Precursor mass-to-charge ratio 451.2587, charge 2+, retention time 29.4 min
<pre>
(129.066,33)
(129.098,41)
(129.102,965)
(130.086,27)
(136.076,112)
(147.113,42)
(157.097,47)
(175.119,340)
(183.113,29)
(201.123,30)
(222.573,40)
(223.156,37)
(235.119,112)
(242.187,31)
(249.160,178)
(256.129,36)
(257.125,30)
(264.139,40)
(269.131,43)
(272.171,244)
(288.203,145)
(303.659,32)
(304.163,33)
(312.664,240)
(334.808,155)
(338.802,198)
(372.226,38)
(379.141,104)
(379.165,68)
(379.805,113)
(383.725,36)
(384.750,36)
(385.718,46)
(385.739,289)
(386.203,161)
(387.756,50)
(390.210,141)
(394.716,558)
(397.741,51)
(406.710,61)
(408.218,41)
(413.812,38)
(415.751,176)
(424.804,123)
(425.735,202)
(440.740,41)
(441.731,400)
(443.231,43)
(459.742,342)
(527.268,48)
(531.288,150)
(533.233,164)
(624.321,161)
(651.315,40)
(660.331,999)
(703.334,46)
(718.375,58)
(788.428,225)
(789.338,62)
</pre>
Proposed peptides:
* IKENELR, medium
Precursor neutral mass: 900.503 Da
Explained peaks:
mz,ion
175.12,y1
242.19,b2
288.20,y2
386.20,y6-NH3(2+)
394.72,y6(2+)
531.29,y4
660.33,y5
788.43,y6

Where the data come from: Sample species: Homo sapiens. Experimental condition: strain: LX-2; material: hepatic stellate cell lysate (in vitro labeling); comparison: 10 µM DP-PT probe versus no-probe control. Digestion was done with trypsin. Data were collected with HCD fragmentation on Q Exactive.